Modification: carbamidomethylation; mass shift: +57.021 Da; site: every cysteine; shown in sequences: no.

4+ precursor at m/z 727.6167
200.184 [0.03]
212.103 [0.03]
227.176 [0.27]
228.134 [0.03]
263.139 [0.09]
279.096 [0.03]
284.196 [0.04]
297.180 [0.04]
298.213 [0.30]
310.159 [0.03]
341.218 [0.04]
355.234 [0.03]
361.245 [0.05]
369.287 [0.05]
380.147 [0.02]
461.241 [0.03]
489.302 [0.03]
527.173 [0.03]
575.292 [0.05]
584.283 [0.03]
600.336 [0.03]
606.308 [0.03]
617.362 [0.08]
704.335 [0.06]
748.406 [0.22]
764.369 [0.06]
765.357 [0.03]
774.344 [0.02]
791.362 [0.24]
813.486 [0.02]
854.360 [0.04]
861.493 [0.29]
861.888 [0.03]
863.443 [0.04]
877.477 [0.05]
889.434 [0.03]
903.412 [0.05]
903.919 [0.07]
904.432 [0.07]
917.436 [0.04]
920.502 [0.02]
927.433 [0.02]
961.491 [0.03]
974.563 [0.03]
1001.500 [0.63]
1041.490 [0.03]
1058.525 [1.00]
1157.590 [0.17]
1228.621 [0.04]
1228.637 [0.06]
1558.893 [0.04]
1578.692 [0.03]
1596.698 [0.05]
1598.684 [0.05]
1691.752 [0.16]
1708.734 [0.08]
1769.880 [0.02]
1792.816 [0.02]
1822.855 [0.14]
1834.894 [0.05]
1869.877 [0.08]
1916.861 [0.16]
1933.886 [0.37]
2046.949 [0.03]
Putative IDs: {"LLYDTLQNILMGYDNQIIMQQTLK, carrying a potassium ion in place of a proton (+37.956 Da) at an undetermined site": "low, 40%"}
Precursor neutral mass: 2906.438 Da
Peak identities:
b2: 227.176
int(NIL): 341.218
int(QII): 355.234
y3: 361.245
int(YDT): 380.147
y4: 489.302
y5-NH3: 600.336
b5: 606.308
y5: 617.362
y6: 748.406
y7: 861.493
y15^2: 917.436
b8: 961.491
y8: 974.563
b14: 1691.752
b16-NH3: 1916.861
b16: 1933.886
b17: 2046.949

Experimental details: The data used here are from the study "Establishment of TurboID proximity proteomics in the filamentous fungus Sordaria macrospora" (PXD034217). Source species: Sordaria macrospora. Recorded for this sample: material: mycelium; medium: Sordaria Westergaard's medium with 50 nM biotin and 40 mg/L arginine; time: 4 days growth; treatment: biotin boost 10 µM, 30 min; extract: biotin affinity purification (Strep-Tactin). The digestion used trypsin. Instrument for these spectra: Q Exactive HF. The software merged each recognised isotope cluster into one peak at charge 1.